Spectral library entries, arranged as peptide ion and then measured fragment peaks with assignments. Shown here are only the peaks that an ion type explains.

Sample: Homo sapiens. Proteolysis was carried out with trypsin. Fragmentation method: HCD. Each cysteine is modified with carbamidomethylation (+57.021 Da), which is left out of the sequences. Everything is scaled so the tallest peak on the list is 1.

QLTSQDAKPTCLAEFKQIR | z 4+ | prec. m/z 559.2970
1) 101.072 [0.194] (a_1)
2) 102.055 [0.191] (immonium E)
3) 120.081 [0.614] (immonium F)
4) 175.119 [0.467] (y_1)
5) 214.155 [0.177] (a_2)
6) 346.216 [0.160] (y_5++)
7) 416.261 [0.343] (y_3)
8) 544.356 [0.131] (y_4)
9) 582.816 [0.136] (y_9++)
10) 633.328 [0.147] (y_10++)
11) 655.304 [0.229] (b_6-H2O)
12) 681.866 [1.000] (y_11++)
13) 691.428 [0.151] (y_5)
14) 820.459 [0.463] (y_6)
15) 891.499 [0.456] (y_7)
Reliability: 99%

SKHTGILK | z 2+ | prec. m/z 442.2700
1) 110.073 [0.124] (immonium H)
2) 129.103 [1.000] (y_1-H2O)
3) 130.087 [0.107] (y_1-NH3)
4) 147.114 [0.304] (y_1)
5) 216.136 [0.247] (b_2)
6) 239.117 [0.117] (int(HT))
7) 260.197 [0.114] (y_2)
8) 325.703 [0.077] (y_6-H2O++)
9) 334.710 [0.399] (y_6++)
10) 369.224 [0.544] (b_7++)
11) 409.223 [0.078] (int(HTGI))
12) 430.301 [0.081] (y_4)
13) 433.268 [0.102] (p-H2O++)
14) 531.352 [0.271] (y_5)
15) 650.394 [0.077] (y_6-H2O)
16) 668.414 [0.712] (y_6)
Reliability: 90%

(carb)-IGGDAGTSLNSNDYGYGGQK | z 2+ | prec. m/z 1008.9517
1) 230.076 [0.100] (int(ND))
2) 301.113 [0.231] (int(GGDA))
3) 332.194 [0.091] (y_3)
4) 386.168 [0.381] (b_4)
5) 389.216 [0.483] (y_4)
6) 457.204 [0.315] (b_5)
7) 552.279 [0.132] (y_5)
8) 609.300 [0.710] (y_6)
9) 772.358 [0.388] (y_7)
10) 887.385 [0.256] (y_8)
11) 921.898 [0.121] (y_19-H2O++)
12) 1001.435 [0.135] (y_9)
13) 1088.464 [0.559] (y_10)
14) 1185.488 [0.105] (y_11-NH3)
15) 1202.517 [0.821] (y_11)
16) 1203.515 [1.000] (y_11 M+1)
17) 1315.585 [0.340] (y_12)
18) 1402.625 [0.555] (y_13)
19) 1503.670 [0.316] (y_14)
Reliability: 99%